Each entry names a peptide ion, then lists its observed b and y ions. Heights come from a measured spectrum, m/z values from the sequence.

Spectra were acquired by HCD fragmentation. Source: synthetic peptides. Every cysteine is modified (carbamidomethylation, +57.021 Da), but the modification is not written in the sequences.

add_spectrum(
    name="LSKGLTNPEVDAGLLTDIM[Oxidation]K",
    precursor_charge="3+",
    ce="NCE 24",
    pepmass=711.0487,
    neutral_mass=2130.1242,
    productMz=np.array([147.1128, 201.1234, 294.1482, 368.6991, 520.2928, 522.2592, 577.8062, 623.3069, 641.8355, 698.3776, 709.3658, 714.4145, 736.3909, 849.4750, 906.4965, 940.5098, 977.5336, 1092.5605, 1154.6052, 1191.6289, 1282.6637, 1395.7478]),
    relInt=np.array([140, 100, 130, 70, 60, 200, 240, 790, 190, 230, 290, 530, 1000, 200, 720, 250, 250, 390, 140, 100, 160, 110]),
    annotation=["y1", "b2", "y2", "y6(2+)", "b10(2+)", "y4", "b11(2+)", "y5", "b13(2+)", "b14(2+)", "y13(2+)", "b7", "y6", "y7", "y8", "b9", "y9", "y10", "b11", "y11", "b13", "b14"]
)

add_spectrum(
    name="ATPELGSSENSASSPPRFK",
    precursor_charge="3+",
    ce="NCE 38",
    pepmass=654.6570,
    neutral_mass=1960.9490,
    productMz=np.array([147.1128, 173.0921, 294.1812, 322.6976, 366.2136, 409.7296, 450.2823, 547.3351, 644.3879, 653.8229, 697.3389, 725.8497, 731.4199, 782.3917, 818.4519, 846.9130, 889.4890, 895.4394, 976.5211, 1090.5640, 1219.6066, 1306.6385, 1393.6707, 1450.6921, 1563.7761]),
    relInt=np.array([20, 120, 30, 190, 40, 30, 40, 270, 1000, 30, 10, 70, 450, 80, 830, 30, 300, 30, 210, 150, 40, 40, 30, 50, 10]),
    annotation=["y1", "b2", "y2", "y5(2+)", "y6(2+)", "y7(2+)", "y3", "y4", "y5", "y12(2+)", "y13(2+)", "y14(2+)", "y6", "y15(2+)", "y7", "y16(2+)", "y8", "y17(2+)", "y9", "y10", "y11", "y12", "y13", "y14", "y15"]
)

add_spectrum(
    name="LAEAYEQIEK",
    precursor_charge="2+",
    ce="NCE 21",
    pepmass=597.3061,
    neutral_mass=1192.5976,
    productMz=np.array([147.1128, 185.1284, 276.1554, 314.1711, 385.2082, 389.2395, 405.2056, 505.2455, 517.2980, 540.7640, 548.2715, 646.3406, 677.3141, 805.3727, 809.4039, 880.4411, 918.4567, 1009.4836, 1047.4993, 1080.5208]),
    relInt=np.array([150, 960, 140, 380, 290, 80, 60, 330, 150, 110, 100, 330, 40, 40, 610, 610, 50, 1000, 70, 280]),
    annotation=["y1", "b2", "y2", "b3", "b4", "y3", "y6(2+)", "y8(2+)", "y4", "y9(2+)", "b5", "y5", "b6", "b7", "y6", "y7", "b8", "y8", "b9", "y9"]
)

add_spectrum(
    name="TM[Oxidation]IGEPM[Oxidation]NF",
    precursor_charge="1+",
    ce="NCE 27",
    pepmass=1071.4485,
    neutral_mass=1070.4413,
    productMz=np.array([249.0903, 280.1292, 362.1744, 419.1959, 427.1646, 524.2173, 548.2385, 653.2599, 710.2814, 792.3267, 823.3655, 906.3696]),
    relInt=np.array([50, 10, 20, 20, 30, 1000, 60, 10, 20, 20, 60, 20]),
    annotation=["b2", "y2", "b3", "b4", "y3", "y4", "b5", "y5", "y6", "b7", "y7", "b8"]
)

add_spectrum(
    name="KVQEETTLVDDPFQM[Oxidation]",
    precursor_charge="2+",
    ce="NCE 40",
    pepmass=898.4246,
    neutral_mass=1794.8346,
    productMz=np.array([166.0532, 228.1707, 294.1118, 356.2292, 441.1802, 485.2718, 538.2330, 614.3144, 715.3621, 816.4098, 929.4938, 1028.5623, 1143.5892, 1258.6161]),
    relInt=np.array([1000, 98, 803, 279, 213, 213, 688, 262, 180, 377, 426, 115, 115, 213]),
    annotation=["y1", "b2", "y2", "b3", "y3", "b4", "y4", "b5", "b6", "b7", "b8", "b9", "b10", "b11"]
)

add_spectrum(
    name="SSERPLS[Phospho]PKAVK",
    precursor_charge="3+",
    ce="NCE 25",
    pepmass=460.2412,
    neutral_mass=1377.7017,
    productMz=np.array([147.1128, 159.1128, 175.0713, 230.6112, 246.1812, 271.6867, 317.2183, 355.1859, 445.3133, 538.3048, 542.3661, 567.2712, 602.8261, 616.8054, 646.3421, 670.3519, 919.5012]),
    relInt=np.array([430, 270, 410, 40, 70, 1000, 110, 40, 80, 280, 130, 170, 800, 400, 650, 100, 50]),
    annotation=["y1", "y3(2+)", "b2", "b4(2+)", "y2", "y5(2+)", "y3", "y6(2+)", "y4", "y9(2+)", "y5", "b10(2+)", "y10(2+)", "b11(2+)", "y11(2+)", "b6", "y8"]
)